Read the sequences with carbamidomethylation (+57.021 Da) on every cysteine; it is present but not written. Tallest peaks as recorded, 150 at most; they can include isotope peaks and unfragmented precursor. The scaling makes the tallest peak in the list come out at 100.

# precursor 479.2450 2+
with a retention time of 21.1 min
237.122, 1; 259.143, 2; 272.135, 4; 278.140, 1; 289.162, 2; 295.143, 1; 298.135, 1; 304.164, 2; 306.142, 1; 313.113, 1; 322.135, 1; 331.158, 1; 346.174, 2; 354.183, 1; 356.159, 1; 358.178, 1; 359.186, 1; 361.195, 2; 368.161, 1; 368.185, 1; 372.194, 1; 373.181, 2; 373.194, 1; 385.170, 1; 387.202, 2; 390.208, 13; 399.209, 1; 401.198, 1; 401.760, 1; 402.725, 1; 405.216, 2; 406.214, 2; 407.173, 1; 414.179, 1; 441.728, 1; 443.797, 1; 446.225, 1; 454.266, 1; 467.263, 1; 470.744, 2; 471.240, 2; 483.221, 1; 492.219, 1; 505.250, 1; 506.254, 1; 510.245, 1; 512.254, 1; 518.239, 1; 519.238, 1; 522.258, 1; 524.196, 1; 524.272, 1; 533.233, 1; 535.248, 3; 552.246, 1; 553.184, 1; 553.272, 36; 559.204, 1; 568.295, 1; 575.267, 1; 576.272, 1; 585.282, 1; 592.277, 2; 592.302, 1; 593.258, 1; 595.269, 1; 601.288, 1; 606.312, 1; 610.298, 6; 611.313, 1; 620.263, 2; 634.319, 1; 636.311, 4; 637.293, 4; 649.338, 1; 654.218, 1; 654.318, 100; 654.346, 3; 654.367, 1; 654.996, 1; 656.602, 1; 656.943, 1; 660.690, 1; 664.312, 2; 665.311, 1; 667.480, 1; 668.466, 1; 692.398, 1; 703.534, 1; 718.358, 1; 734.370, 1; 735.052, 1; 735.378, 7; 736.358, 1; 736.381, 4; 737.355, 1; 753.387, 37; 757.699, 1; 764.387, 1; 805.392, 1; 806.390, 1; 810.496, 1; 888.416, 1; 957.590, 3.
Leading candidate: GFVTYTNR (0.99)
Mods: none
Molecular formula: C43H64N12O13
Monoisotopic mass: 956.4716 Da
Mass error: +4.0 ppm
Share of listed intensity explained: 71%
Protein's organism: Caulobacter vibrioides
Neutral mass: 956.475 Da
Order not fixed by the main ion series: G1-F2, N7-R8
Assignments: 272.135: y2-17, 289.162: y2, 304.164: b3, 372.194: y3-18, 373.181: y3-17, 387.202: b4-18, 390.208: y3, 405.216: b4, 441.728: y7-18^2, 553.272: y4, 636.311: y5-18, 637.293: y5-17, 654.318: y5, 735.378: y6-18, 736.358: y6-17, 736.381: y6-18 13C, 753.387: y6

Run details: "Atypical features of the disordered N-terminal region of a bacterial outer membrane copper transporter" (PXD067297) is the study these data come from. The sample was taken from Caulobacter vibrioides NA1000. Sample conditions: strain: NA1000; medium: PYE. The proteins underwent trypsin digestion. Data were collected on timsTOF Pro.